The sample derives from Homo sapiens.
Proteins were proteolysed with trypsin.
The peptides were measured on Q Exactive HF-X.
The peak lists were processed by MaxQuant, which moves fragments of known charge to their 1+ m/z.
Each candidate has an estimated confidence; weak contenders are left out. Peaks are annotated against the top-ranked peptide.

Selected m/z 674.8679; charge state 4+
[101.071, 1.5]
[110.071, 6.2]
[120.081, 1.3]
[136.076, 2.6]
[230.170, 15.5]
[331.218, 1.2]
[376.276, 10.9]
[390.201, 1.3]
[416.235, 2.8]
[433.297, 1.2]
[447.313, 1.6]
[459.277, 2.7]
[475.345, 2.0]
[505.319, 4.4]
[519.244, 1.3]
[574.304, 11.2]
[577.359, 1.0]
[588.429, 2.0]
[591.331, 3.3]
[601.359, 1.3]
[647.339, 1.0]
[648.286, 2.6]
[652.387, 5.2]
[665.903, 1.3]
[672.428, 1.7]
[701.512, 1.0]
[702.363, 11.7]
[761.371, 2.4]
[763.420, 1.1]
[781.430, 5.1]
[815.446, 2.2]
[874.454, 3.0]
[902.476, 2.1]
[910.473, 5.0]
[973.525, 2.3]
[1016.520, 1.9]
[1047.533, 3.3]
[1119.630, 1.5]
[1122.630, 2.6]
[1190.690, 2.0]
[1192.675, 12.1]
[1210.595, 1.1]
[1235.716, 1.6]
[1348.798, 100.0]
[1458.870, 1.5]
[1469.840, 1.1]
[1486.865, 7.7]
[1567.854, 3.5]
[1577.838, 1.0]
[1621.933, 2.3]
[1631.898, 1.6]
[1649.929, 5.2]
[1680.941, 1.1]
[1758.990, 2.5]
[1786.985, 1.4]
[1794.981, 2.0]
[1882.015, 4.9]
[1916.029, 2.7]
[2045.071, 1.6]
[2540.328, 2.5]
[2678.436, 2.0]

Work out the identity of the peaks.
imm Q: 101.071
imm H: 110.071
imm F: 120.081
imm Y: 136.076
tag ion: 230.170
b1: 331.218
y1: 376.276
b2: 459.277
y2: 505.319
b3: 574.304
y3: 652.387
int SNIK(+229.16): 672.428
b4: 702.363
y4-H2O: 763.420
y4: 781.430
b5: 815.446
b6: 902.476
y5: 910.473
b7: 1016.520
y6: 1047.533
y7: 1210.595
a9: 1458.870
b9-NH3: 1469.840
b9: 1486.865
y8: 1567.854
a10: 1621.933
b10: 1649.929
y9: 1680.941
a11: 1758.990
b11: 1786.985
y10: 1794.981
y11: 1882.015
b12: 1916.029
b13: 2045.071

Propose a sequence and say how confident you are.
* (+229.16)-TQDQISNIK(+229.16)YHEEFEK(+229.16)	very high

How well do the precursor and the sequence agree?
m/z (calc) = 674.8679; error = 0.0 ppm.